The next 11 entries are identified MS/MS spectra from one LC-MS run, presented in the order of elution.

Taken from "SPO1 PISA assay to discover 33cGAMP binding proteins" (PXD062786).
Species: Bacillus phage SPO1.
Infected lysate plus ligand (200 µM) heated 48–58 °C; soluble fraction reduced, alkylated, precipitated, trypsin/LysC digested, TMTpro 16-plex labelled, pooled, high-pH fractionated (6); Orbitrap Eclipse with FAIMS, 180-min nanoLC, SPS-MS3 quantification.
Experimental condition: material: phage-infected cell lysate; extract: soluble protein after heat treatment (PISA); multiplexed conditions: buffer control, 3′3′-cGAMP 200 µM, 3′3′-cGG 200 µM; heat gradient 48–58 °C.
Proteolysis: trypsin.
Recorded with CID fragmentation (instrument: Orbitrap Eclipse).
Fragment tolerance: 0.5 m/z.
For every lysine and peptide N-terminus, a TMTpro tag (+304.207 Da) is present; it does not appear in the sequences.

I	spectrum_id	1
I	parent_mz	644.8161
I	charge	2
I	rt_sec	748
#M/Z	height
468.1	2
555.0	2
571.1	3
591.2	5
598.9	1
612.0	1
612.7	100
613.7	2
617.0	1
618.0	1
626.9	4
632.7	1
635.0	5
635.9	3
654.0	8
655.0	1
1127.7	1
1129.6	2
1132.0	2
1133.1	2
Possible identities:
  YADQM[Oxidation]GQR	high
Modifications: oxidation on M5
Chemical formula: C47[13C]7H86N14[15N]2O18S
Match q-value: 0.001
Annotation: [(635.0, "y5"), (654.0, "b3"), (655.0, "b3 iso1")]

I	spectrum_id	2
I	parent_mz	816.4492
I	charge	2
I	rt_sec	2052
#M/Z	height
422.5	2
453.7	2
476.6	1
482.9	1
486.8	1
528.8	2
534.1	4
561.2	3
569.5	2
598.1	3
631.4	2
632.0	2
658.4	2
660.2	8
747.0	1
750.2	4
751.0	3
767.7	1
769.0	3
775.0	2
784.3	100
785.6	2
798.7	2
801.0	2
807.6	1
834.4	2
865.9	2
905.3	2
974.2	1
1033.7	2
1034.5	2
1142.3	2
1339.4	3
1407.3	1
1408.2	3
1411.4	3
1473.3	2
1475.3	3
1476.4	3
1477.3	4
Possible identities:
  GQAVSASEM[Oxidation]K	high
Modifications: oxidation on M9
Chemical formula: C56[13C]14H120N14[15N]4O23S
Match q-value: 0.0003
Annotation: [(598.1, "y2"), (561.2, "b3"), (660.2, "b4"), (905.3, "b7")]

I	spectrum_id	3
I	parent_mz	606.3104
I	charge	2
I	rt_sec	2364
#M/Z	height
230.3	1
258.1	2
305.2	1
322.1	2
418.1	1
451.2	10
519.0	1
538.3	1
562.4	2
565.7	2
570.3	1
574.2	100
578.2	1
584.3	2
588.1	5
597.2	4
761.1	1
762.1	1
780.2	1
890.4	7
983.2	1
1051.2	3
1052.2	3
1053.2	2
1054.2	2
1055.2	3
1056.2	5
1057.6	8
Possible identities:
  NGWVEM[Oxidation]R	high
Modifications: oxidation on M6
Chemical formula: C46[13C]7H83N13[15N]2O15S
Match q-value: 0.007
Annotation: [(322.1, "y2"), (451.2, "y3"), (890.4, "b5"), (597.2, "precursor-H2O++")]

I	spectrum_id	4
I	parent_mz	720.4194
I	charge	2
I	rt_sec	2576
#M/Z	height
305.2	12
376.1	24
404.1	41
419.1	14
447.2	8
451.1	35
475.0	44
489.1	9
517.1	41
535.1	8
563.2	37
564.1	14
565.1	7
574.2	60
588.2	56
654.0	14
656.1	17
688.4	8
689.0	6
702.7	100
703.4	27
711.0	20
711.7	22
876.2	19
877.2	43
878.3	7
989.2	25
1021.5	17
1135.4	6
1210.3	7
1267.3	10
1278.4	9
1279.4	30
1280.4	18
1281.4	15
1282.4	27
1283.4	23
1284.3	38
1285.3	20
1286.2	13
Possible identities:
  NGSPSEIK	high
Modifications: only the fixed ones
Chemical formula: C50[13C]14H108N12[15N]4O20
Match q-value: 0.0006
Annotation: [(451.1, "y1"), (877.2, "y5"), (1021.5, "y7"), (419.1, "b1"), (563.2, "b3"), (876.2, "b6"), (989.2, "b7"), (535.1, "a3"), (711.0, "precursor-H2O++"), (878.3, "y5 iso1")]

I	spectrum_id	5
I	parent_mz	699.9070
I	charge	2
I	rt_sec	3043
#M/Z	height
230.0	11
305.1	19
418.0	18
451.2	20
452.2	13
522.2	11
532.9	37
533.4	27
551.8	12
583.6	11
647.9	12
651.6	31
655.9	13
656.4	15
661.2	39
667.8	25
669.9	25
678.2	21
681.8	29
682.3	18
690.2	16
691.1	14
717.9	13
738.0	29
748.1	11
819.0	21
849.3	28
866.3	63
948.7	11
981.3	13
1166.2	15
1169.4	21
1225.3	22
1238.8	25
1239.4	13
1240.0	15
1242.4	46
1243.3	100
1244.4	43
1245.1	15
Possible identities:
  LENSEAK	high
Modifications: only the fixed ones
Chemical formula: C48[13C]14H105N11[15N]4O20
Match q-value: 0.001
Annotation: [(451.2, "y1"), (522.2, "y2"), (651.6, "y3"), (738.0, "y4"), (981.3, "y6"), (418.0, "b1"), (661.2, "b3"), (748.1, "b4"), (849.3, "a5")]

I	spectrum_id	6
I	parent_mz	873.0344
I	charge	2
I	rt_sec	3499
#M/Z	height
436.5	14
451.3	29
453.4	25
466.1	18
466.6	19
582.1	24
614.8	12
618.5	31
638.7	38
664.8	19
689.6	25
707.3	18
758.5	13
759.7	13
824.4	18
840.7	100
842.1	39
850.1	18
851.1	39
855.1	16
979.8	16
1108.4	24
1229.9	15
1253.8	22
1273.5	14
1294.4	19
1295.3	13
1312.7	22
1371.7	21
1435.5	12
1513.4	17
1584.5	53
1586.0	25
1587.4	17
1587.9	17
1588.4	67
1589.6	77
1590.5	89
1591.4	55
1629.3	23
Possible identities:
  LKEEGEK	high
Modifications: only the fixed ones
Chemical formula: C59[13C]21H136N12[15N]6O23
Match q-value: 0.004
Annotation: [(451.3, "y1"), (1108.4, "b4"), (1294.4, "b6"), (1295.3, "b6 iso1")]

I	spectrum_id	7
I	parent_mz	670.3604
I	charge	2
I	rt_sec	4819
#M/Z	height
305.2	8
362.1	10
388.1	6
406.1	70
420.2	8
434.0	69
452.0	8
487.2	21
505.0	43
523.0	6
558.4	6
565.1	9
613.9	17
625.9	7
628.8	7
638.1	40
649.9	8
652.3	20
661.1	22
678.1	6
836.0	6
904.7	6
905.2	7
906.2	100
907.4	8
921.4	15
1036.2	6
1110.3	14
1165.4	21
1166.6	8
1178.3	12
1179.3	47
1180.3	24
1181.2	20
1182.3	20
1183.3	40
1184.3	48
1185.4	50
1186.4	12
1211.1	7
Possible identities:
  EPFSASIER	high
Modifications: only the fixed ones
Chemical formula: C53[13C]7H95N13[15N]2O19
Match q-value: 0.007
Annotation: [(906.2, "y8"), (434.0, "b1"), (678.1, "b3"), (1036.2, "b7"), (1165.4, "b8"), (487.2, "y4-NH3"), (905.2, "b6-H2O"), (406.1, "a1"), (661.1, "precursor-H2O++"), (907.4, "y8 iso1")]

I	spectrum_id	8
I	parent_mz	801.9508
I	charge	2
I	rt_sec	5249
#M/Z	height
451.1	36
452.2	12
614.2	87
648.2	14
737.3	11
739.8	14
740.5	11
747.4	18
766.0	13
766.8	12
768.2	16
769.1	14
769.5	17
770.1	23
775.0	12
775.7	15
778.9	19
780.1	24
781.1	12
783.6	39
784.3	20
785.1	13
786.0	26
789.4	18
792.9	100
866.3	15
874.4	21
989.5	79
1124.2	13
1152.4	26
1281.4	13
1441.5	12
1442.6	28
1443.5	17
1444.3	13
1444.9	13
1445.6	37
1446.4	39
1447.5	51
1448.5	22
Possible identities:
  NELNVDYK	high
Modifications: only the fixed ones
Chemical formula: C59[13C]14H117N13[15N]4O22
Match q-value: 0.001
Annotation: [(451.1, "y1"), (614.2, "y2"), (874.4, "b5"), (989.5, "b6"), (1152.4, "b7"), (792.9, "precursor-H2O++"), (452.2, "y1 iso1")]

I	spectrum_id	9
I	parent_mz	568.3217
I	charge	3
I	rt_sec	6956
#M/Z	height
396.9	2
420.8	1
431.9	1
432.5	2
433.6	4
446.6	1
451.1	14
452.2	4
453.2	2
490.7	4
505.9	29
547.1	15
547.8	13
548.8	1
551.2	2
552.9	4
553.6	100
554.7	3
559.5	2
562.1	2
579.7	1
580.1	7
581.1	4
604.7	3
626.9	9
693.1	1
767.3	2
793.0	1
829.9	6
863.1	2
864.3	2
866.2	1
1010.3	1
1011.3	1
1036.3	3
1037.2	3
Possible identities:
  TDEAAAFIEK	high
Modifications: only the fixed ones
Chemical formula: C64[13C]14H125N13[15N]4O24
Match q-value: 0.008
Annotation: [(451.1, "y1"), (580.1, "y2"), (1010.3, "b7"), (505.9, "b7++"), (626.9, "b9++"), (553.6, "b8-H2O++"), (452.2, "y1 iso1"), (581.1, "y2 iso1"), (1011.3, "b7 iso1")]

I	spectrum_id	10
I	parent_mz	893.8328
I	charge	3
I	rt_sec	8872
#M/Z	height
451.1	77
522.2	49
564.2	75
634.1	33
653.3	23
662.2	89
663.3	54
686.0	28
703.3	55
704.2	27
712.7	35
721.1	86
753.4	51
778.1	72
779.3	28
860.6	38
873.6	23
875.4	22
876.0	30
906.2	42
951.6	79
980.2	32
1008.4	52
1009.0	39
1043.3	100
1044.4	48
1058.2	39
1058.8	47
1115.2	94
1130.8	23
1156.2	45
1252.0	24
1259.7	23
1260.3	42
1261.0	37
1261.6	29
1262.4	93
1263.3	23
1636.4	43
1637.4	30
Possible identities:
  DTLSPYENVTVIHQDVLK	very high
Modifications: only the fixed ones
Chemical formula: C108[13C]14H197N25[15N]4O37
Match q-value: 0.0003
Annotation: [(451.1, "y1"), (564.2, "y2"), (778.1, "y4"), (906.2, "y5"), (1043.3, "y6"), (522.2, "y6++"), (1156.2, "y7"), (980.2, "y14++"), (1130.8, "y17++"), (634.1, "b3"), (721.1, "b4"), (662.2, "b9++"), (712.7, "b10++"), (1636.4, "b12"), (951.6, "b14++"), (1009.0, "b15++"), (1058.8, "b16++"), (1115.2, "b17++"), (653.3, "b9-H2O++"), (753.4, "b11-H2O++"), (779.3, "y4 iso1"), (1044.4, "y6 iso1"), (1637.4, "b12 iso1")]

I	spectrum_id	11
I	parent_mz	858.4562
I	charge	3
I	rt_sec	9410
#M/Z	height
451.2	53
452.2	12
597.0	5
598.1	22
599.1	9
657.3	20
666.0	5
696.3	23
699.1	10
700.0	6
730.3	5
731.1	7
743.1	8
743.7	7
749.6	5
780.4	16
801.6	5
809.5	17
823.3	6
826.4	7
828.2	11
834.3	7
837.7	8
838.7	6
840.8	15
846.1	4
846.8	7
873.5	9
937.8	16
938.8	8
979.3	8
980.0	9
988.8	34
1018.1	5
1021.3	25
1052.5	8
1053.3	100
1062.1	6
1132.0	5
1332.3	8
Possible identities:
  QEGNEGVLTVEVDAETFK	high
Modifications: only the fixed ones
Chemical formula: C100[13C]14H183N23[15N]4O39
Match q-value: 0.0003
Annotation: [(451.2, "y1"), (598.1, "y2"), (699.1, "y3"), (828.2, "y4"), (1018.1, "b7"), (666.0, "b10++"), (780.4, "b12++"), (837.7, "b13++"), (873.5, "b14++"), (937.8, "b15++"), (988.8, "b16++"), (657.3, "b10-H2O++"), (979.3, "b16-H2O++"), (1053.3, "b17-H2O++"), (834.3, "a5"), (452.2, "y1 iso1"), (599.1, "y2 iso1"), (700.0, "y3 iso1")]